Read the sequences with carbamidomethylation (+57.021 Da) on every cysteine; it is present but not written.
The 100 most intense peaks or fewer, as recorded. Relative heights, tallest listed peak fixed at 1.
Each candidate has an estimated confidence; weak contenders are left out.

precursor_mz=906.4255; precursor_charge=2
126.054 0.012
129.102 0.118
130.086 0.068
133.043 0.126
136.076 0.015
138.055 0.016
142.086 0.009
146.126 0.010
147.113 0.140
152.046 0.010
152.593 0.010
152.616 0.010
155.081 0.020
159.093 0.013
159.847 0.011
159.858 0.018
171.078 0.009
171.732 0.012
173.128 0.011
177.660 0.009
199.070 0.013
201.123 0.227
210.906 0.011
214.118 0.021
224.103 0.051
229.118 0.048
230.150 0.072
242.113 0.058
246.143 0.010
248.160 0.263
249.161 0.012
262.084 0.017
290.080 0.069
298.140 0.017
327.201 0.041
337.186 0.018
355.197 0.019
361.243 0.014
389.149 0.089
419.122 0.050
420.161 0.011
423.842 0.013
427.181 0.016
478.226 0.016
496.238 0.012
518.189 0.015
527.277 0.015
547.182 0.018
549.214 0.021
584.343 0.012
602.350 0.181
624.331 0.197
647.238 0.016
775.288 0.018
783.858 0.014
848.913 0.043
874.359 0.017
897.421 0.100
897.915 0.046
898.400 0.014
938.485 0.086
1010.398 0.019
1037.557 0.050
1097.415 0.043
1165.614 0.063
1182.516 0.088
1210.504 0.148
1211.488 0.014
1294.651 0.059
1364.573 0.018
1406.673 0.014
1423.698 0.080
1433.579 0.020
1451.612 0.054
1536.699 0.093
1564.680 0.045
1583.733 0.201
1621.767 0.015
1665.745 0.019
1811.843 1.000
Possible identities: unidentified
Precursor neutral mass: 1810.836 Da

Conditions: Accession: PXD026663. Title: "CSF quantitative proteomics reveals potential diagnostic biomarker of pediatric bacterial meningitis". The sample derives from Homo sapiens. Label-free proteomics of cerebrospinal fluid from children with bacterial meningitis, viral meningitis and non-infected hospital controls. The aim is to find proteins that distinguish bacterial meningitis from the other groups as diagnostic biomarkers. The sample: material: cerebrospinal fluid. Digested with trypsin. Run on Q Exactive. Charge deconvolution was applied to those fragments whose charge was readable.